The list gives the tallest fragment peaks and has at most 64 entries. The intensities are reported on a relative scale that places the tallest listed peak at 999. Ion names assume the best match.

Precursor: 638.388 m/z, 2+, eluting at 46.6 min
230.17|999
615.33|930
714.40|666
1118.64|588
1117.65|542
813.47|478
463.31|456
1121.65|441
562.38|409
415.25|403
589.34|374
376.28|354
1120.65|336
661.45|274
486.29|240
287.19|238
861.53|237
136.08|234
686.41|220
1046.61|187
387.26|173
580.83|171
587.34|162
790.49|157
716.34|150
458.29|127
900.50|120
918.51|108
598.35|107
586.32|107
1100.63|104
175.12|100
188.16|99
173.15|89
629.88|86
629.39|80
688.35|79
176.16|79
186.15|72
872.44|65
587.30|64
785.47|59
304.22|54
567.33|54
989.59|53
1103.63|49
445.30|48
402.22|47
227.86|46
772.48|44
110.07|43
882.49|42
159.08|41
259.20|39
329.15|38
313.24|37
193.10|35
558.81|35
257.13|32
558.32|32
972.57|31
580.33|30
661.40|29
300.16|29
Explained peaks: intact tag at 230.17; a1 at 259.20; b1 at 287.19; int AEV at 300.16; int QAE at 329.15; y1 at 376.28; a2 at 387.26; b2 at 415.25; y2-H2O at 445.30; a3 at 458.29; y2 at 463.31; b3 at 486.29; y3 at 562.38; a4 at 587.34; b4 at 615.33; parent-H2O 2+ at 629.39; parent-NH3 2+ at 629.88; y4 at 661.45; a5 at 686.41; b5 at 714.40; y5-H2O at 772.48; a6 at 785.47; y5 at 790.49; b6 at 813.47; y6 at 861.53; b7-H2O at 882.49; b7 at 900.50; y7-NH3 at 972.57; y7 at 989.59
Sequence: (tmt)-GQAEVVSK(tmt)
Match probability: 99%
Competing matches: nothing close
PTMs: a TMT 6/10/11-plex tag on the N-terminus and a TMT 6/10/11-plex tag on K8 | Chemical formula: C50[13C]8H100N12[15N]2O17 | Calculated monoisotopic mass: 1274.7600 Da | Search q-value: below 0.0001 | Order taken from the database: none

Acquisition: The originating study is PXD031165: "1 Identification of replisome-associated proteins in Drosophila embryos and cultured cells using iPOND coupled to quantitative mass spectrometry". organism=Drosophila melanogaster. Conditions of this sample: extract: iPOND streptavidin pull-down of EdU-labelled nascent chromatin; multiplexed conditions: EdU pulse and thymidine chase replicates. The peptides result from digestion with trypsin. MS2 fragmentation method: HCD.